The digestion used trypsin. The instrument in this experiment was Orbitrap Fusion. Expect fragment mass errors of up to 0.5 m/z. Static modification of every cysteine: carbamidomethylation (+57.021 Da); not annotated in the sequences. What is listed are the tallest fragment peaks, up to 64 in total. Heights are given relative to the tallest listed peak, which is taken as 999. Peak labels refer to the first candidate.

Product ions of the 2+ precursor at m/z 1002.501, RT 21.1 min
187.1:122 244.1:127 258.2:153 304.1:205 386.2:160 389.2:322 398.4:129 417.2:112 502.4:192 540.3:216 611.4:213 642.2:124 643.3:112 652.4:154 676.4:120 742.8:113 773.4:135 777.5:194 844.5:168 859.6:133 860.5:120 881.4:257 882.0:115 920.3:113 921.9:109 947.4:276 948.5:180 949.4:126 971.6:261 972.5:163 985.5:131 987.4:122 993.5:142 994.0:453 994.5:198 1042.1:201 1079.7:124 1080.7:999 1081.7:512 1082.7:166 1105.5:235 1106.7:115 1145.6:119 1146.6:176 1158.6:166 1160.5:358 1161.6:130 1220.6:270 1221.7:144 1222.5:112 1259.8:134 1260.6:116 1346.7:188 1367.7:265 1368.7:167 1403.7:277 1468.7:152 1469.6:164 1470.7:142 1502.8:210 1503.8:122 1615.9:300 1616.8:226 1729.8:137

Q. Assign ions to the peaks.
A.
* 389.2 = y3
* 502.4 = y4
* 844.5 = y8
* 1145.6 = y11
* 773.4 = y14(2+)
* 881.4 = y16(2+)
* 859.6 = b7
* 1160.5 = b10
* 1346.7 = b12
* 1403.7 = b13
* 1502.8 = b14
* 1615.9 = b15
* 1729.8 = b16
* 258.2 = y2-NH3
* 993.5 = parent-H2O(2+)
* 1161.6 = b10 M+1
* 1503.8 = b14 M+1
* 1616.8 = b15 M+1

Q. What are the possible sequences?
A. IESEREDVSDVSGVLNQK
Probability correct: 99%
Alternatives: none

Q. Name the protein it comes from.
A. ATPase V (Nmar_0503, A9A1Y6), residues 54 to 71.

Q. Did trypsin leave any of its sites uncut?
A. Yes, 1; the enzyme did not cut after R5.

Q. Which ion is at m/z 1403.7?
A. m/z 1403.7 is identified as b13, representing the first 13 residues (IESEREDVSDVSG), charge 1+.